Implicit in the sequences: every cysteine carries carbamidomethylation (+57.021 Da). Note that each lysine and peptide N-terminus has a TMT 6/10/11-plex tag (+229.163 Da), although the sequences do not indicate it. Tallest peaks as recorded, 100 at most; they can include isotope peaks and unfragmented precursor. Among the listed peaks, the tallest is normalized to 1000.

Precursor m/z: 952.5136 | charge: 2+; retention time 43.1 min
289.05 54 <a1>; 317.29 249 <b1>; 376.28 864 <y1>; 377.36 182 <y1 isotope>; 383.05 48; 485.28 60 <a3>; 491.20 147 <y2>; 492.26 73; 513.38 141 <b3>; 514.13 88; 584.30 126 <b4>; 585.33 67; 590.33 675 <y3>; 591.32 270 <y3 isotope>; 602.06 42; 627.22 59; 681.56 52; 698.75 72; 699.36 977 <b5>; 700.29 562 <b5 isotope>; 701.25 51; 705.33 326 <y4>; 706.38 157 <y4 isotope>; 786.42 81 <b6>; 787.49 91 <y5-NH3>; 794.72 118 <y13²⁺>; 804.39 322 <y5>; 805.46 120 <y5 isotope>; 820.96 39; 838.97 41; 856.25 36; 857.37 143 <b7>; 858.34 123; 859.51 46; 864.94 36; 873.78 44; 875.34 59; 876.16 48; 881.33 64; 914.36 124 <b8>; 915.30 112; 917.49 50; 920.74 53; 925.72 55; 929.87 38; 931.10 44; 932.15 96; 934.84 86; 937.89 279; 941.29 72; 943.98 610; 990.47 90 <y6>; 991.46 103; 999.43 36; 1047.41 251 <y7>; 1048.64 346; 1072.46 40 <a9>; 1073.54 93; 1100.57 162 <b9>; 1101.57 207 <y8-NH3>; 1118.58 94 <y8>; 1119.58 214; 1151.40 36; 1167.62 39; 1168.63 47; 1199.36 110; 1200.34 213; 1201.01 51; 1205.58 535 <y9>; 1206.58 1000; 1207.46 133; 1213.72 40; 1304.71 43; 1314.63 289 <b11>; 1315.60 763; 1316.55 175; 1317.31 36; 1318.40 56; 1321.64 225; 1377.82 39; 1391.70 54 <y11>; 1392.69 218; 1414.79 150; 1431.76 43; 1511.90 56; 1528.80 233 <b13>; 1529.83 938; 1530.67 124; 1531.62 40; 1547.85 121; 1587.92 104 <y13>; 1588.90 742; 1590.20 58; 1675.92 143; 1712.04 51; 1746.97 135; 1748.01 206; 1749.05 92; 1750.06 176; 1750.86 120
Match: SPVADSAGWVDVDK - confident, 99%
PTMs: only the fixed ones
Calculated mass: 1903.0093 Da
Precursor mass error: +1.8 ppm
Matched intensity: 44%
Bond coverage: 12 of 13
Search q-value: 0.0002
Species: Mus musculus
Neutral mass: 1903.013 Da
Residues whose order the peaks leave open: P2-V3

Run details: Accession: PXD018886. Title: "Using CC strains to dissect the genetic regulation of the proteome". Sample from Mus musculus. enzyme=trypsin. Run on Orbitrap Fusion Lumos, fragmented with CID. Fragment tolerance: 0.5 m/z.